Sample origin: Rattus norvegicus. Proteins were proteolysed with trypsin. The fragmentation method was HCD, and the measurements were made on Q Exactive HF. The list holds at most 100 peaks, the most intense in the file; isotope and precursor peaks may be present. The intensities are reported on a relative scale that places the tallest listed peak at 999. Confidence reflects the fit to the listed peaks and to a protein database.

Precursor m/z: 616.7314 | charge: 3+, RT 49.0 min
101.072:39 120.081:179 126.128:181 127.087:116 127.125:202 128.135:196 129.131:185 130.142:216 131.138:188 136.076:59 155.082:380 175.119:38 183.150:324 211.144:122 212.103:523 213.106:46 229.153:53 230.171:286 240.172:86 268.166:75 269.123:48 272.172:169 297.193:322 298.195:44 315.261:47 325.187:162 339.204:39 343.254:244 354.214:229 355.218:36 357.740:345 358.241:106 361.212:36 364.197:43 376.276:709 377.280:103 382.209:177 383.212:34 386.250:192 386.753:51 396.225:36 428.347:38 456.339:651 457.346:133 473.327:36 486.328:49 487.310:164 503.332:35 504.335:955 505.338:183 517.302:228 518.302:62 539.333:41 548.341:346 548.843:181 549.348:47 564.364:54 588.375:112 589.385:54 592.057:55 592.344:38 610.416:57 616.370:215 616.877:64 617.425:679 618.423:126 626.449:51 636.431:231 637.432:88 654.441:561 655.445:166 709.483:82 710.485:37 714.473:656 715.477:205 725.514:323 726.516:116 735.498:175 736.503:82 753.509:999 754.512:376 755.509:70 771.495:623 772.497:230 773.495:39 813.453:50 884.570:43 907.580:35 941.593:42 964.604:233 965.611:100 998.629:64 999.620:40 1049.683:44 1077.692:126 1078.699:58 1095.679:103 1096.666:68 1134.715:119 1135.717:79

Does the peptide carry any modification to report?
Yes, the peptide bears a TMT 6/10/11-plex tag on the N-terminus and a TMT 6/10/11-plex tag on K14.

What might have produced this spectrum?
(+229.16)-LLPTVPGGLGPIQK(+229.16), probability 0.99

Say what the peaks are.
376.276 -> y1+, 504.335 -> y2+, 714.473 -> y4+, 357.740 -> y4++, 771.495 -> y5+, 386.250 -> y5++, 884.570 -> y6+, 941.593 -> y7+, 998.629 -> y8+, 1095.679 -> y9+, 548.341 -> y9++, 343.254 -> b1+, 456.339 -> b2+, 654.441 -> b4+, 753.509 -> b5+, 907.580 -> b7+, 964.604 -> b8+, 1077.692 -> b9+, 1134.715 -> b10+, 486.328 -> y2-H2O+, 487.310 -> y2-NH3+, 636.431 -> b4-H2O+, 735.498 -> b5-H2O+, 315.261 -> a1+, 428.347 -> a2+, 626.449 -> a4+, 725.514 -> a5+, 127.087 -> internal PG-CO, 155.082 -> internal PG, 183.150 -> internal LP-CO, 211.144 -> internal LP, 212.103 -> internal PGG, 268.166 -> internal LGP, 325.187 -> internal PGGL, 339.204 -> internal PIQ, 382.209 -> internal PGGLG, 396.225 -> internal GPIQ, 101.072 -> immonium Q, 230.171 -> tag ion, 126.128 -> reporter, 127.125 -> reporter, 128.135 -> reporter, 129.131 -> reporter, 130.142 -> reporter, 131.138 -> reporter, 213.106 -> internal PGG 13C, 358.241 -> y4++ 13C, 377.280 -> y1+ 13C, 383.212 -> internal PGGLG 13C, 386.753 -> y5++ 13C, 457.346 -> b2+ 13C, 505.338 -> y2+ 13C, 548.843 -> y9++ 13C, 549.348 -> y9++ 13C2, 637.432 -> b4-H2O+ 13C, 655.445 -> b4+ 13C, 715.477 -> y4+ 13C, 726.516 -> a5+ 13C, 736.503 -> b5-H2O+ 13C, 754.512 -> b5+ 13C, 755.509 -> b5+ 13C2, 772.497 -> y5+ 13C, 773.495 -> y5+ 13C2, 965.611 -> b8+ 13C, 1078.699 -> b9+ 13C, 1135.717 -> b10+ 13C